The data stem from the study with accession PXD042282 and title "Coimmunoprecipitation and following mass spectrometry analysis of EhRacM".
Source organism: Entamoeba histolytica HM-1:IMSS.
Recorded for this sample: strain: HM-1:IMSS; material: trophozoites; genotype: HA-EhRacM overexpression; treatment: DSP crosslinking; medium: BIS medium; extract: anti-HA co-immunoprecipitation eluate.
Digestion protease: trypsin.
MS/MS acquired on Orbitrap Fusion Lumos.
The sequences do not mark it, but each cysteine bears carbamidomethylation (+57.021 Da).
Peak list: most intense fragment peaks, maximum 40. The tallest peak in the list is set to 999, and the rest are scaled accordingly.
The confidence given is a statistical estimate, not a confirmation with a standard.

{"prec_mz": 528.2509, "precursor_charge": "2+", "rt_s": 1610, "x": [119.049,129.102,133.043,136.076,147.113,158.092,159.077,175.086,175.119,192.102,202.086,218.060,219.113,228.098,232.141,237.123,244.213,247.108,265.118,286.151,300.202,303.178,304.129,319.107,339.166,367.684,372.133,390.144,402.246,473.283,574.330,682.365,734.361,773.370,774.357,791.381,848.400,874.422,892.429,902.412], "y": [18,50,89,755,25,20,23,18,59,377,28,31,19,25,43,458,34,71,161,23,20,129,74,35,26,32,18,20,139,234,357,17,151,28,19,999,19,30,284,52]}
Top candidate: YTGCTAVAGR (almost certain)
Monoisotopic mass: 1054.4866 Da
Error: +0.6 ppm
Explained intensity: 85%
Cleavages seen: 9 of 9
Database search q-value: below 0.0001
Source protein: Small ribosomal subunit protein uS2 (EHI_081410, C4M5A0)
Location: 100-109
Taxon: Entamoeba histolytica
Measured neutral mass: 1054.487 Da
Order taken from the database: none
Fragment ions: y8 791.381; immonium Y 136.076; a2 237.123; y6 574.330; y9 892.429; y5 473.283; b2 265.118; y7 734.361; y4 402.246; y3 303.178; immonium C(cam) 133.043; b3-H2O 304.129; b2-H2O 247.108; y1 175.119; y2 232.141; internal-TGC 319.107; y7++ 367.684; internal-GC 218.060; y9-H2O 874.422; y8-H2O 773.370; y3-NH3 286.151; internal-TG 159.077; y1-NH3 158.092; internal-GCTA 390.144; y8-NH3 774.357